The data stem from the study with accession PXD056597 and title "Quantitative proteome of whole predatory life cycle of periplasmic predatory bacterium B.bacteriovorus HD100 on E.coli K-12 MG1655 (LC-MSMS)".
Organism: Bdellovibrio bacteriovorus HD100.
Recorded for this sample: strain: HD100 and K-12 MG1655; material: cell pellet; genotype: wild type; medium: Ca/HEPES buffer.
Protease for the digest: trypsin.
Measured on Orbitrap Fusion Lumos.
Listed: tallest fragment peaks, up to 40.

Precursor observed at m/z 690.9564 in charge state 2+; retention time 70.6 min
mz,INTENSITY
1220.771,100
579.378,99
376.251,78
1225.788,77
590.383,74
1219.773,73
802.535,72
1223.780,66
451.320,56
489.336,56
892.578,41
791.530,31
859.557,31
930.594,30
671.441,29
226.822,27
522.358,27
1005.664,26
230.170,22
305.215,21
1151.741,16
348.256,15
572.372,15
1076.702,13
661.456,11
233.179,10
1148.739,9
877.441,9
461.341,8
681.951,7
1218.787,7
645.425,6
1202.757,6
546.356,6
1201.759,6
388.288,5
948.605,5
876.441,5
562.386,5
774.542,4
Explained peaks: 451.320 [y1] | 522.358 [y2] | 579.378 [y3] | 791.530 [y5] | 892.578 [y6] | 1005.664 [y7] | 376.251 [b1] | 489.336 [b2] | 590.383 [b3] | 802.535 [b5] | 859.557 [b6] | 930.594 [b7] | 572.372 [b3-H2O] | 671.441 [b4-H2O] | 348.256 [a1] | 461.341 [a2] | 562.386 [a3] | 774.542 [a5] | 681.951 [parent-H2O(2+)] | 305.215 [intact tag]
Peptide: (tmtpro)-ALTVLGAK(tmtpro) (high, 99%)
PTMs: a TMTpro tag on the N-terminus and a TMTpro tag on K8; Molecular formula: C51[13C]14H115N11[15N]4O16; Monoisotopic mass: 1379.8997 Da; Precursor error: -1.1 ppm; Bonds covered: 6 of 7; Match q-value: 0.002; Organism: Bdellovibrio bacteriovorus; Precursor neutral mass: 1379.898 Da; Order not fixed by the main ion series: V4-L5